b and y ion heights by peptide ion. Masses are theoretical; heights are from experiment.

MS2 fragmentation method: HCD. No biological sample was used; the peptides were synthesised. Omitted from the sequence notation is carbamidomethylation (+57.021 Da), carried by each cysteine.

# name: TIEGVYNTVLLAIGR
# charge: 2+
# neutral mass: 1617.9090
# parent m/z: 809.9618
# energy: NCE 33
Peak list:
175.12   104 y1
215.14   557 b2
232.14   232 y2
344.18   98 b3
345.22   127 y3
401.20   251 b4
416.26   271 y4
500.27   54 b5
529.35   168 y5
642.43   280 y6
741.50   221 y7
842.55   292 y8
956.59   476 y9
1119.65   1000 y10
1218.72   64 y11
1275.74   481 y12
1387.78   93 b13
1404.78   376 y13
$$$$

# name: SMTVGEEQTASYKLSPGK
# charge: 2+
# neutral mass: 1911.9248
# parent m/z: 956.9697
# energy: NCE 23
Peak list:
301.19   1000 y3
388.22   429 y4
629.40   151 y6
747.88   213 y14++
797.41   454 y15++
847.93   575 y16++
879.49   350 y8
950.53   193 y9
1051.58   348 y10
1179.64   155 y11
1308.68   163 y12
1494.74   163 y14
1525.72   182 b14
$$$$

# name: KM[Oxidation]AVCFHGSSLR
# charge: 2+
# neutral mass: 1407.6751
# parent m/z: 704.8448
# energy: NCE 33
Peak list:
175.12   378 y1
375.24   119 y3
482.23   145 y8++
519.29   508 y5
567.28   220 y10++
640.80   269 y11++
656.35   534 y6
803.42   538 y7
963.45   1000 y8
1062.51   346 y9
1133.55   874 y10
$$$$

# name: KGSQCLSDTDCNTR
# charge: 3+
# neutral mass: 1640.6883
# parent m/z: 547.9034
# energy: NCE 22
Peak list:
175.12   55 y1
186.12   19 b2
273.16   12 b3
275.62   171 y4++
276.17   97 y2
281.13   318 b5++
333.14   245 y5++
337.67   350 b6++
381.18   641 b7++
383.66   582 y6++
390.21   315 y3
401.21   131 b4
438.70   247 b8++
441.17   246 y7++
484.69   201 y8++
489.22   678 b9++
541.23   82 y9++
546.73   267 b10++
550.24   937 y4
561.24   856 b5
621.25   75 y10++
626.75   53 b11++
665.27   1000 y5
674.33   644 b6
683.77   22 b12++
734.30   42 b13++
761.36   346 b7
766.31   536 y6
876.39   487 b8
881.34   565 y7
968.37   552 y8
977.44   108 b9
1081.46   14 y9
1092.46   81 b10
$$$$

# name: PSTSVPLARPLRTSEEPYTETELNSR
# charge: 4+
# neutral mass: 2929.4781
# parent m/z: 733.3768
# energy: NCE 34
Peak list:
175.12   101 y1
185.09   203 b2
262.15   34 y2
286.14   34 b3
373.17   17 b4
376.19   54 y3
472.24   19 b5
489.28   154 y4
574.64   18 b16+++
605.29   33 y10++
607.00   15 b17+++
618.32   82 y5
719.37   198 y6
814.74   41 b22+++
820.42   241 y21+++
848.41   121 y7
853.45   100 y22+++
861.46   104 b16++
882.46   265 y23+++
906.42   20 y15++
916.14   591 y24+++
919.46   29 b25+++
945.15   1000 y25+++
949.46   139 y8
991.52   33 b18++
1011.49   40 y17++
1042.04   22 b19++
1209.57   123 y10
1221.61   92 b22++
1230.13   22 y21++
1338.62   28 y11
$$$$

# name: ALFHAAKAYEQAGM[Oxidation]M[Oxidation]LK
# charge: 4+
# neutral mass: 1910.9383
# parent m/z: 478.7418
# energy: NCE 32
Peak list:
147.11   322 y1
185.13   345 b2
260.20   146 y2
277.64   26 y4++
306.15   108 y5++
332.20   20 b3
341.67   96 y6++
370.22   15 b7++
405.73   26 b8++
407.23   247 y3
469.26   179 b4
487.27   25 b9++
527.59   138 y14+++
540.29   212 b5
551.79   271 b10++
554.27   181 y4
576.61   60 y15+++
611.29   1000 y5
614.31   24 y16+++
615.82   152 b11++
651.34   91 b12++
679.85   29 b13++
682.33   498 y6
722.35   123 y13++
739.42   60 b7
790.88   21 y14++
810.46   78 b8
973.53   47 b9
$$$$